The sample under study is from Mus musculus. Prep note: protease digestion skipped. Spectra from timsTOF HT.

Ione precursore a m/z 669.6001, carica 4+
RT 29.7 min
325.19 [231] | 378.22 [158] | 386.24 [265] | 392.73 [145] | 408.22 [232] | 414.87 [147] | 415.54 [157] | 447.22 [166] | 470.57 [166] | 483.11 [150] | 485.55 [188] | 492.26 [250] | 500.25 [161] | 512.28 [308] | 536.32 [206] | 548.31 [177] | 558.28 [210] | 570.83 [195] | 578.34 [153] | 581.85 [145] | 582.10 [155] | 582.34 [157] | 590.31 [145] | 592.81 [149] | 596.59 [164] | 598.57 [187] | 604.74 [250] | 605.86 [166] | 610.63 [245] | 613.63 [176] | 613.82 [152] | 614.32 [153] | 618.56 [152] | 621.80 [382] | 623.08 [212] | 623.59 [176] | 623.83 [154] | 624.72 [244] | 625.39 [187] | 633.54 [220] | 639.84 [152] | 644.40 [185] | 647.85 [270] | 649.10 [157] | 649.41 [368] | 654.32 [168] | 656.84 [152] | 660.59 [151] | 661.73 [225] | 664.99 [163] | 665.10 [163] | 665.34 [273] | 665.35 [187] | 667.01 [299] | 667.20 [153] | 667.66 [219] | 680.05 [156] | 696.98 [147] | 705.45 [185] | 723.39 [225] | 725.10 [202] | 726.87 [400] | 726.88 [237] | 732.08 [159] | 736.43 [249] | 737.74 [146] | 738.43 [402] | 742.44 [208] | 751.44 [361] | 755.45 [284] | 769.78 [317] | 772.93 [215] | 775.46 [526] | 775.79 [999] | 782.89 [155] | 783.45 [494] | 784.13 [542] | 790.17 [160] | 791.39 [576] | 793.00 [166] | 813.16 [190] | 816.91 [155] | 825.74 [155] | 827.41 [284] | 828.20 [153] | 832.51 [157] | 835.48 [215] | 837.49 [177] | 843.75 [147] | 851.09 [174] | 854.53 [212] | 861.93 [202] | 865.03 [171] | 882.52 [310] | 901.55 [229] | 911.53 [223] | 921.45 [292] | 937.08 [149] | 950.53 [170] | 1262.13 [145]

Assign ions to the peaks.
- y3, 408.22
- b10 3+, 414.87
- b11 3+, 447.22
- b8 2+, 500.25
- y8 2+, 512.28
- y4, 536.32
- b10 2+, 621.80
- y5, 649.41
- parent-H2O 4+, 665.10
- parent-NH3 4+, 665.34
- parent-H2O 4+ M+1, 665.35
- b12 2+, 726.87
- b13-NH3 2+, 782.89
- b13 2+, 791.39
- y6, 835.48
- b21 3+, 843.75
- b15-NH3 2+, 861.93

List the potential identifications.
* STHNKQRFDQPLEASTWLKNFK (very strong, 99%)

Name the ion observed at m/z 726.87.
Peak at m/z 726.87, assigned b12 2+: the first 12 residues (STHNKQRFDQPL), charge 2+.

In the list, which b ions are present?
b8, b10, b11, b12, b13 and b21.